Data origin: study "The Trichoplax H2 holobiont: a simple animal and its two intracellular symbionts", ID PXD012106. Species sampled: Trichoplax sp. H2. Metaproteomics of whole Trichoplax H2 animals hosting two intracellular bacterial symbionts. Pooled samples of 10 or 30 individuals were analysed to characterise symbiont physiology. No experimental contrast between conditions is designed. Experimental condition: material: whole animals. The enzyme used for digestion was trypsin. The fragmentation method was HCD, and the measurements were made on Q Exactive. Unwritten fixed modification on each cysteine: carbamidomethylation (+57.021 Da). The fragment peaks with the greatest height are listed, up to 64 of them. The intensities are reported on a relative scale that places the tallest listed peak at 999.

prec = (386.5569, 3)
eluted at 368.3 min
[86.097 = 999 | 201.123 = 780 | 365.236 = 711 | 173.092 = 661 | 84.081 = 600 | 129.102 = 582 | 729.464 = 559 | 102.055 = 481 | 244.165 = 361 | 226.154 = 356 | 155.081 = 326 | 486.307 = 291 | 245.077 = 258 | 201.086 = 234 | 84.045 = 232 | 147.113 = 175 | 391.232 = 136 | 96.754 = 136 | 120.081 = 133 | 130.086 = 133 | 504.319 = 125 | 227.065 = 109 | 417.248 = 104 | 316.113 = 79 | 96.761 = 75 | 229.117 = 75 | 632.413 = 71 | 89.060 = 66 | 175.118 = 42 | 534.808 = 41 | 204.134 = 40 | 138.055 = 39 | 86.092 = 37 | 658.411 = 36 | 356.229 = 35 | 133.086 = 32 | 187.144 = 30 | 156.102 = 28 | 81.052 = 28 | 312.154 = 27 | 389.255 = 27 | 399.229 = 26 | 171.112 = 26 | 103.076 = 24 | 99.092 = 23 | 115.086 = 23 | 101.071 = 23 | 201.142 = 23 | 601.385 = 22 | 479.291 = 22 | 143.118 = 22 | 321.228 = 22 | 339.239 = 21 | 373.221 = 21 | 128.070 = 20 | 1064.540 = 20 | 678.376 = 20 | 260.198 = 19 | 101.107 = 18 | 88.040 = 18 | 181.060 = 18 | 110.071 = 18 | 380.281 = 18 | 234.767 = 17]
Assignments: y1 (147.113) | y2 (244.165) | y3 (391.232) | y4 (504.319) | y5 (632.413) | y6 (729.464) | y6(2+) (365.236) | y8(2+) (479.291) | b2 (201.086) | b3 (316.113) | y1-18 (129.102) | y1-17 (130.086) | y2-18 (226.154) | y3-18 (373.221) | y4-18 (486.307) | y9-18(2+) (534.808) | a2 (173.092) | DI-28 internal (201.123) | ED-18 internal (227.065) | DI internal (229.117) | ED internal (245.077) | IPK internal (339.239) | KLF internal (389.255) | imm(E-18) (84.045) | imm(K-17) (84.081) | imm(L/I) (86.097) | imm(D) (88.040) | imm(K) (101.107) | imm(E) (102.055) | imm(F) (120.081)
Candidate sequences:
  AEDIPKLFPK - confident
Molecular formula: C55H88N12O15; Share of listed intensity explained: 85%; Bond coverage: 8 of 9; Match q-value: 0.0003; Protein: Thioredoxin domain-containing protein (TRIADDRAFT_49888, B3RP43); Order taken from the database: A1-E2